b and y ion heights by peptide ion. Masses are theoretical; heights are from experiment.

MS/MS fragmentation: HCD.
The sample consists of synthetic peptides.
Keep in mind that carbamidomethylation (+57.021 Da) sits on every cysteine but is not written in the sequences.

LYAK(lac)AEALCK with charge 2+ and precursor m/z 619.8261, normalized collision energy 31
<pre>
147.113 [4] (y(1))
277.155 [7] (b(2))
310.657 [1] (y(5)^2)
348.192 [1] (b(3))
374.697 [1] (b(6)^2)
410.216 [1] (b(7)^2)
546.773 [1] (b(9)^2)
548.308 [1] (b(4))
619.345 [100] (b(5))
620.307 [1] (y(5))
819.425 [1] (b(7))
891.460 [1] (y(7))
932.509 [1] (b(8))
1092.539 [1] (b(9))
1125.561 [1] (y(9))
</pre>

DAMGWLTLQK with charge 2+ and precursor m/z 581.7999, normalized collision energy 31
<pre>
147.113 [47] (y(1))
187.071 [60] (b(2))
275.171 [26] (y(2))
318.112 [7] (b(3))
375.133 [16] (b(4))
388.255 [15] (y(3))
394.737 [1] (y(6)^2)
488.768 [3] (y(8)^2)
489.303 [41] (y(4))
561.213 [4] (b(5))
602.387 [36] (y(5))
674.297 [4] (b(6))
775.344 [1] (b(7))
788.466 [8] (y(6))
845.488 [100] (y(7))
976.528 [26] (y(8))
1016.487 [5] (b(9))
</pre>

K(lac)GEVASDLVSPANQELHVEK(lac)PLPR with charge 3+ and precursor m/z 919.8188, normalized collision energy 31
<pre>
175.119 [13] (y(1))
258.145 [48] (b(2))
272.172 [24] (y(2))
385.256 [1] (y(3))
387.187 [100] (b(3))
482.309 [9] (y(4))
486.256 [30] (b(4))
524.301 [6] (y(8)^2)
644.325 [2] (b(6))
670.838 [4] (b(13)^2)
682.425 [42] (y(5))
759.352 [6] (b(7))
766.415 [9] (y(12)^2)
799.389 [5] (b(15)^2)
801.934 [2] (y(13)^2)
811.467 [30] (y(6))
850.460 [54] (y(14)^2)
872.436 [9] (b(8))
893.976 [47] (y(15)^2)
910.536 [10] (y(7))
943.510 [9] (y(16)^2)
971.504 [5] (b(9))
1000.052 [21] (y(17)^2)
1047.595 [15] (y(8))
1057.566 [11] (y(18)^2)
1101.082 [23] (y(19)^2)
1136.600 [17] (y(20)^2)
1160.679 [11] (y(9))
1186.134 [6] (y(21)^2)
1243.642 [5] (b(22)^2)
1250.656 [2] (y(22)^2)
1279.167 [4] (y(23)^2)
1289.721 [4] (y(10))
1468.728 [2] (b(14))
1531.823 [4] (y(12))
1602.860 [1] (y(13))
1699.913 [10] (y(14))
1786.945 [15] (y(15))
</pre>

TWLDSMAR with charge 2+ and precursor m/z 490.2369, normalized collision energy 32
<pre>
175.119 [19] (y(1))
246.156 [5] (y(2))
288.134 [32] (b(2))
439.713 [1] (y(7)^2)
464.229 [25] (y(4))
516.245 [2] (b(4))
579.255 [37] (y(5))
692.340 [100] (y(6))
878.419 [3] (y(7))
</pre>

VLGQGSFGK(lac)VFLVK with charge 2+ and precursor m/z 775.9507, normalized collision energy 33
<pre>
147.113 [83] (y(1))
213.160 [82] (b(2))
246.181 [26] (y(2))
506.334 [31] (y(4))
689.362 [62] (b(7))
862.540 [59] (y(7))
1096.640 [24] (y(9))
1153.662 [100] (y(10))
1338.742 [60] (y(12))
</pre>

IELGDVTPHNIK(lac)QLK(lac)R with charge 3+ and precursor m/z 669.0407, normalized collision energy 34
<pre>
175.119 [33] (y(1))
243.134 [95] (b(2))
356.218 [2] (b(3))
375.235 [8] (y(2))
413.239 [2] (b(4))
488.319 [9] (y(3))
590.844 [48] (y(8)^2)
616.378 [14] (y(4))
639.370 [90] (y(9)^2)
689.894 [12] (y(10)^2)
739.428 [13] (y(11)^2)
796.941 [10] (y(12)^2)
816.494 [34] (y(5))
825.452 [35] (y(13)^2)
881.994 [39] (y(14)^2)
929.578 [19] (y(6))
946.515 [11] (y(15)^2)
1043.621 [51] (y(7))
1076.537 [2] (b(10))
1180.680 [17] (y(8))
1277.732 [100] (y(9))
1378.780 [12] (y(10))
</pre>

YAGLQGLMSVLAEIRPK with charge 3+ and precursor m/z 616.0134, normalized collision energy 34
<pre>
147.113 [10] (y(1))
235.108 [45] (b(2))
244.166 [14] (y(2))
292.129 [47] (b(3))
357.219 [7] (y(6)^2)
400.267 [14] (y(3))
405.213 [9] (b(4))
413.761 [8] (y(7)^2)
513.351 [38] (y(4))
572.331 [7] (y(10)^2)
590.293 [5] (b(6))
642.393 [55] (y(5))
657.384 [16] (y(12)^2)
703.377 [7] (b(7))
713.430 [100] (y(6))
721.413 [12] (y(13)^2)
826.515 [100] (y(7))
841.985 [5] (y(16)^2)
925.583 [26] (y(8))
1012.615 [66] (y(9))
1143.655 [68] (y(10))
1256.740 [8] (y(11))
1313.761 [21] (y(12))
</pre>

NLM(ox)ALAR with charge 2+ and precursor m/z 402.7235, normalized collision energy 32
<pre>
175.119 [89] (y(1))
228.134 [31] (b(2))
246.156 [22] (y(2))
289.160 [4] (y(5)^2)
345.702 [19] (y(6)^2)
359.240 [28] (y(3))
375.170 [6] (b(3))
430.277 [98] (y(4))
446.207 [5] (b(4))
559.291 [3] (b(5))
577.313 [100] (y(5))
630.328 [1] (b(6))
</pre>

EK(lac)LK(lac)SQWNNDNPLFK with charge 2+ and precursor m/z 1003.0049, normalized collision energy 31
<pre>
147.113 [40] (y(1))
294.181 [49] (y(2))
330.166 [100] (b(2))
407.265 [12] (y(3))
443.250 [67] (b(3))
504.318 [91] (y(4))
618.361 [40] (y(5))
643.366 [42] (b(4))
681.826 [2] (y(11)^2)
694.328 [18] (b(10)^2)
730.398 [4] (b(5))
733.388 [24] (y(6))
781.884 [4] (y(12)^2)
847.431 [23] (y(7))
961.474 [58] (y(8))
1044.536 [7] (b(7))
1147.553 [55] (y(9))
1158.579 [1] (b(8))
1272.622 [2] (b(9))
1275.612 [11] (y(10))
1362.644 [98] (y(11))
1501.692 [6] (b(11))
1562.760 [36] (y(12))
1675.844 [10] (y(13))
</pre>

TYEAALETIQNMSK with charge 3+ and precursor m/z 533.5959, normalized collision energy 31
<pre>
147.113 [100] (y(1))
234.145 [41] (y(2))
265.118 [81] (b(2))
360.689 [14] (y(6)^2)
365.185 [21] (y(3))
394.161 [24] (b(3))
465.198 [34] (b(4))
479.228 [52] (y(4))
532.276 [2] (y(9)^2)
536.235 [24] (b(5))
603.313 [10] (y(11)^2)
607.287 [59] (y(5))
649.319 [8] (b(6))
720.371 [25] (y(6))
749.366 [4] (y(13)^2)
778.362 [26] (b(7))
821.419 [55] (y(7))
950.461 [12] (y(8))
1063.545 [2] (y(9))
</pre>

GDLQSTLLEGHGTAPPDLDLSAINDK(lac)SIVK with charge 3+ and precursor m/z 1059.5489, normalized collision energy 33
<pre>
147.113 [12] (y(1))
286.140 [13] (b(3))
646.413 [9] (y(5))
875.483 [18] (y(7))
898.986 [8] (y(16)^2)
988.567 [15] (y(8))
1059.521 [100] (b(21)^2)
1146.636 [15] (y(10))
1151.569 [6] (b(11))
1151.582 [6] (b(23)^2)
1380.675 [17] (b(14))
1689.808 [7] (b(17))
</pre>